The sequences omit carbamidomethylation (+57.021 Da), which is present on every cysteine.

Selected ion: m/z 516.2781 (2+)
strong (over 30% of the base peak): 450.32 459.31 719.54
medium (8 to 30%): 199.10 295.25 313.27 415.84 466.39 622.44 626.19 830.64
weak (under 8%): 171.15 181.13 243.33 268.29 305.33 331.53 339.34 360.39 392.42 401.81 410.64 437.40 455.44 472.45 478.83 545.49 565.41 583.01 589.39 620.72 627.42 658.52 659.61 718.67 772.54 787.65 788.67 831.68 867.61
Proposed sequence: GGPTPGAAYLK
P(correct): 99%
PTMs: none
Elemental formula: C47H74N12O14
Error: -3.0 ppm
Explained intensity: 62%
Bond coverage: 5 of 10
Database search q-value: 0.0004
Source protein: LP18708p (nocte, Q9W2U7)
Peak identities:
- y5, 565.41
- y6, 622.44
- y7, 719.54
- y7(2+), 360.39
- y9(2+), 459.31
- b4, 313.27
- b9, 772.54
- y2-NH3, 243.33
- b4-H2O, 295.25
- b5-H2O, 392.42
- b10-H2O, 867.61
- y9-H2O(2+) or b6-NH3, 450.32

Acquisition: The sample originates from Drosophila melanogaster. Experimental condition: strain: S2; material: cells, immunoprecipitated gel band. Proteolysis: trypsin. Fragmentation by CID; spectra measured on LTQ Orbitrap Elite. Low-resolution MS/MS; allow 0.5 m/z on fragment masses.